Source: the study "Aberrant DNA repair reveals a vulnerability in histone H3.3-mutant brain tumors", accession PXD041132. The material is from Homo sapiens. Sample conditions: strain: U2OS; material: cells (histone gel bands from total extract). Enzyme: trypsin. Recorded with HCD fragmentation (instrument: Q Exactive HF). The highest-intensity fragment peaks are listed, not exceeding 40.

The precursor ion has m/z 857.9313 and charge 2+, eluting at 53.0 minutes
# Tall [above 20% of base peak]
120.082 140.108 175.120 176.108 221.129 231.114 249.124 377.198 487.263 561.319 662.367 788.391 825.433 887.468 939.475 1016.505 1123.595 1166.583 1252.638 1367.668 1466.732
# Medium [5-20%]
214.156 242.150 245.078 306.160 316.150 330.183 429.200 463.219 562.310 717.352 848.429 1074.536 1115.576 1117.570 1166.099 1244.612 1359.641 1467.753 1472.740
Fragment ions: 120.08 imm. F; 175.12 y1; 221.13 a2; 231.11 b2-18; 245.08 int DE; 249.12 b2; 306.16 y2; 316.15 int TVD; 330.18 b3-18; 377.20 y3; 429.20 int DEK[+56.0262]; 463.22 b4; 561.32 y4; 662.37 y5; 825.43 y6; 939.48 y7; 1123.60 y8; 1252.64 y9; 1367.67 y10; 1466.73 y11
Candidates: {"FTVDEK[+56.0262]NYTK[+56.0262]AMR": 0.90}
Modifications: propionylation on K6 and propionylation on K10; Chemical formula: C76H119N19O24S; Monoisotopic mass: 1713.8396 Da; Share of listed intensity explained: 65%; Source protein: Acireductone dioxygenase (ADI1, Q9BV57); Species: Homo sapiens; Measured neutral mass: 1713.848 Da; Order not shown by the fragments: F1-T2